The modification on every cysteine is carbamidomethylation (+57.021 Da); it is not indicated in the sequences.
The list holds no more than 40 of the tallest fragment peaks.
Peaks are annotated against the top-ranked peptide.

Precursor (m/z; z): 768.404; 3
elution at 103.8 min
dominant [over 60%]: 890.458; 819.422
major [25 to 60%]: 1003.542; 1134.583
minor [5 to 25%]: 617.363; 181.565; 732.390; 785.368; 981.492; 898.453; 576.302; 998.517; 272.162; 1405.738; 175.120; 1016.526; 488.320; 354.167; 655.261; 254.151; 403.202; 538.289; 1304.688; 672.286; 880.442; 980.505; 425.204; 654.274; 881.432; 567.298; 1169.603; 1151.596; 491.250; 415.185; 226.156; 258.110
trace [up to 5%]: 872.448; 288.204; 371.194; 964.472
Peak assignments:
mz,ion
175.12,y1
254.15,internal-TK(ac)-H2O
258.11,b2
272.16,internal-TK(ac)
288.20,y2
354.17,b3-NH3
371.19,b3
403.20,internal-TK(ac)M
415.19,internal-LADD
425.20,b4-NH3
488.32,y4
576.30,b10-H2O 2+
617.36,y5
654.27,b6-H2O
655.26,b6-NH3
672.29,b6
732.39,y6
785.37,b7
819.42,y7
872.45,y8-H2O
880.44,b8-H2O
881.43,b8-NH3
890.46,y8
898.45,b8
981.49,b9-H2O
1003.54,y9
1134.58,y10
1151.60,b10-H2O
1169.60,b10
1304.69,y11
1405.74,y12
Best match: QELADDLITK(ac)MLASDESLLR (99%)
Calculated monoisotopic mass: 2302.1726 Da
Intensity explained: 87%
Bond coverage: 15 of 19
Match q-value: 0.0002
Species: Saccharomyces cerevisiae
Observed mass: 2302.190 Da
Order taken from the database: Q1-E2, A4-D6, S17-L18

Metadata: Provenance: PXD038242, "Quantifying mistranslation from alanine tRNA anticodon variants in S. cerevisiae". The sample was taken from Saccharomyces cerevisiae. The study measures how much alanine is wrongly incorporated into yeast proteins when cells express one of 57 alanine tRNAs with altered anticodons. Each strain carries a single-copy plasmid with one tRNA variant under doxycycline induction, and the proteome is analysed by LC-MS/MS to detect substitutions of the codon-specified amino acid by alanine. Recorded for this sample: material: cells; medium: medium lacking leucine and uracil. Proteins were cut into peptides with trypsin. Acquisition: HCD on Orbitrap Eclipse.